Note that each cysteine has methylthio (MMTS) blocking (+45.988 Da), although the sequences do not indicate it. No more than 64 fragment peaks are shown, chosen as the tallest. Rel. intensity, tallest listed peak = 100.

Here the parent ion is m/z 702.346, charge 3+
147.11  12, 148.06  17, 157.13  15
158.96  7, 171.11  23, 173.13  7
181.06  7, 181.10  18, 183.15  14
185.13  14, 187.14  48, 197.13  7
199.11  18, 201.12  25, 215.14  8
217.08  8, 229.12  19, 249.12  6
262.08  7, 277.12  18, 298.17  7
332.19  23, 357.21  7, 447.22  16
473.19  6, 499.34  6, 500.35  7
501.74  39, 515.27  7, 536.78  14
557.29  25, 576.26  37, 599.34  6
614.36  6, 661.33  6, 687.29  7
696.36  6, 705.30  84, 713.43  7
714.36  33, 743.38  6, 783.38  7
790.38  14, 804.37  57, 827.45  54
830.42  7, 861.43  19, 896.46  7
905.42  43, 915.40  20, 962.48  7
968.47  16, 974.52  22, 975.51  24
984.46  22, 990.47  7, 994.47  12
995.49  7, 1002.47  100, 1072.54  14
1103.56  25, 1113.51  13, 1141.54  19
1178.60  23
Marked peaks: y9 1002.47, y6 705.30, y7 804.37, b7 827.45, y8 905.42, y9(2+) 501.74, y5 576.26, b6 714.36, y2-NH3 201.12, b9 1103.56, int. PT-CO 171.11, y3 332.19, y9-H2O 984.46, b8 974.52, int. DI 229.12, int. PT 199.11, int. FE 277.12, int. PT-H2O 181.10, y4 447.22, y10-H2O 1113.51, y1 147.11, y6-H2O 687.29, int. PTV 298.17, b3 357.21, b5 599.34, int. DIED 473.19, int. FE-CO 249.12
Rank 1: IKDIEDLFEPTVEEDNAK
Confidence in the match: 0.99
PTMs: none; Elemental formula: C92H145N21O35; Theoretical neutral mass: 2104.0212 Da; Intensity explained: 62%; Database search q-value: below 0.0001; From protein: DNA polymerase epsilon catalytic subunit A (POL2, P21951); Neutral mass: 2104.016 Da; Residues the ladder does not order: I1-D3, I4-E5, N16-A17

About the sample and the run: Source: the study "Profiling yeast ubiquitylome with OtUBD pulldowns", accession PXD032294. Source species: Saccharomyces cerevisiae. Sample conditions: material: whole cell lysate, affinity pulldown eluate; medium: YPD; time: mid-exponential phase. The protein sample was treated with trypsin for digestion. Acquisition instrument: Q Exactive.